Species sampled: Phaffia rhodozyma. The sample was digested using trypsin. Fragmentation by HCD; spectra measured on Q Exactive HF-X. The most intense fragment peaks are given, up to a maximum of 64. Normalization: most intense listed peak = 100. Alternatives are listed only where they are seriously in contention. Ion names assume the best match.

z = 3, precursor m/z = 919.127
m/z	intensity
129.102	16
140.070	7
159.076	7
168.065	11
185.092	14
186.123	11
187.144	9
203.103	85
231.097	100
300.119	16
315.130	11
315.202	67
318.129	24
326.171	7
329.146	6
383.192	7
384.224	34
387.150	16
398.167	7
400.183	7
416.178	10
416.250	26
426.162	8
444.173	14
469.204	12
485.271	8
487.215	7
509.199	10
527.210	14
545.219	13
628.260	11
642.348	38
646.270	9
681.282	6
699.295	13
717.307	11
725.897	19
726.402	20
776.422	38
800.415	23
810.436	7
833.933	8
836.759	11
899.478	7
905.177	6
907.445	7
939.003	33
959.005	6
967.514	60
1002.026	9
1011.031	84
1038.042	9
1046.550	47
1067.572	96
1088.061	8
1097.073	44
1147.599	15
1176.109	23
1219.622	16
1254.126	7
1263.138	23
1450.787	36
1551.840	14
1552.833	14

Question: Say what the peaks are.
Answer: y3 (315.20), y4 (416.25), y6 (642.35), y8 (800.42), y9 (899.48), y11 (1067.57), y15 (1450.79), y15(2+) (725.90), y16 (1551.84), y16(2+) (776.42), y17(2+) (833.93), y19(2+) (939.00), y20(2+) (967.51), y21(2+) (1011.03), y22(2+) (1046.55), y23(2+) (1097.07), y24(2+) (1147.60), y25(2+) (1176.11), y26(2+) (1219.62), y27(2+) (1263.14), b2 (231.10), b3 (318.13), y1-18 (129.10), y20-17(2+) (959.01), y21-18(2+) (1002.03), y22-17(2+) (1038.04), y23-18(2+) (1088.06), y27-18(2+) (1254.13), b3-18 (300.12), b4-18 (387.15), b5-18 (444.17), b6-18 (545.22), b7-18 (646.27), b8-18 (717.31), a2 (203.10), int(GT) (159.08), int(GK) (186.12), int(PLD) (326.17), int(GPLD) (383.19), int(PTGK) (384.22), y15(2+) iso1 (726.40), y16 iso1 (1552.83)

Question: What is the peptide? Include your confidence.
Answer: TESSGTTASGPLDTPTGKPAVGTPETPAK
Probability correct: 0.99